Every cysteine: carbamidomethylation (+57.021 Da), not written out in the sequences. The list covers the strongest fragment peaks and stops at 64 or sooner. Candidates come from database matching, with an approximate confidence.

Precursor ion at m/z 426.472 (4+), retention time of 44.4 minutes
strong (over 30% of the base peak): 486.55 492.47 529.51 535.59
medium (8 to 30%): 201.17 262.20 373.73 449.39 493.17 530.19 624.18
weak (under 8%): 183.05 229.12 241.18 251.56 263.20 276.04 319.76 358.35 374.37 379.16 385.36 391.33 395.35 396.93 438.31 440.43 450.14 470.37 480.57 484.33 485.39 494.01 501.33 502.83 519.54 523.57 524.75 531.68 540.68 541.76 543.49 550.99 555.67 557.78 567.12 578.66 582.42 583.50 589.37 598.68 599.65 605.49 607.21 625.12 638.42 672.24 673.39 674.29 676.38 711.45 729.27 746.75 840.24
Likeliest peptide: VEEVGGKEEGGLKESR [0.99]
Mods: none
Formula: C70H119N21O28
Theoretical neutral mass: 1701.8533 Da
Explained intensity: 61%
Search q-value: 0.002
Protein match: Neurofilament medium polypeptide (NEFM, O77788)
Protein positions: 792-807
Observed mass: 1701.859 Da
Order not shown by the fragments: G5-K7, G10-L12, S15-R16
Marked peaks:
mz,ion
201.17,a2+
229.12,b2+
262.20,y2+
373.73,y7++
391.33,y3+
449.39,y13+++
492.47,y14+++
502.83,y9++
519.54,y4+
529.51,y15-H2O+++
535.59,y15+++
624.18,y12++

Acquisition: Organism(s): Bos taurus. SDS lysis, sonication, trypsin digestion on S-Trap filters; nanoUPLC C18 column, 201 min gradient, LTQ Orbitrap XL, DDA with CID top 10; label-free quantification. Sample details: material: brain cortex; health: healthy; treatment: aged (16-24 years). Proteins were cut into peptides with trypsin. Peptides were fragmented with CID. Expect fragment mass errors of up to 0.5 m/z.